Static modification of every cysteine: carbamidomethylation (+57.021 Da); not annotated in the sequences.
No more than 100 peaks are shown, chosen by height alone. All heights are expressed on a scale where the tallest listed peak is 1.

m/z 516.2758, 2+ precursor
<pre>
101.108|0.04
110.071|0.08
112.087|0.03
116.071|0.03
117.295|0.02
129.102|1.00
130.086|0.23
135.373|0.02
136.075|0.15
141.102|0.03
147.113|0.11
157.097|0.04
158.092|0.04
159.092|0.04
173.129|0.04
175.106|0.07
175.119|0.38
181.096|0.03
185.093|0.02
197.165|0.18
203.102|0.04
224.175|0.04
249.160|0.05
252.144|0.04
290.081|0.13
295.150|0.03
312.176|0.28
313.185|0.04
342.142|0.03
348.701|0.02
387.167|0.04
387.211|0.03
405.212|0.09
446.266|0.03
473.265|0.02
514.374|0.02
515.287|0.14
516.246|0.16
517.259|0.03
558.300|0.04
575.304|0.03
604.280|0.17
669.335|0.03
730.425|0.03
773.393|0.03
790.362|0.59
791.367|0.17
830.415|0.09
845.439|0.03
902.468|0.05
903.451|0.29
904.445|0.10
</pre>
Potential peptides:
1) KIWYEHR (confident, 99%)
Mods: none
Chemical formula: C49H70N14O11
Theoretical neutral mass: 1030.5348 Da
Intensity explained: 43%
Backbone bonds with an ion: 5 of 6
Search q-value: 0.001
Source protein: Isocitrate dehydrogenase [NADP] (tca-5, V5ILI1)
Taxon: Neurospora crassa
Fragment assignments: 790.362 [y5]; 175.119 [y1]; 903.451 [y6]; 312.176 [y2]; 791.367 [y5 13C]; 604.280 [y4]; 136.075 [imm Y]; 110.071 [imm H]; 158.092 [y1-NH3]; 387.167 [y5-NH3++]; 159.092 [imm W]; 224.175 [b2-H2O]; 101.108 [a1]; 295.150 [y2-NH3]; 112.087 [imm R-NH3]

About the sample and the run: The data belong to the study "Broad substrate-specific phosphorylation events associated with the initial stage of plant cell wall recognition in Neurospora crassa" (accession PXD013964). Sample species: Neurospora crassa. Conditions of this sample: strain: FGSC 2489; genotype: wild type; medium: Vogel's salts, pre-grown on 2% sucrose; treatment: glucomannodextrins; dose: 2 mM; time: 2 minute. Proteins were proteolysed with trypsin. MS instrument: Q Exactive.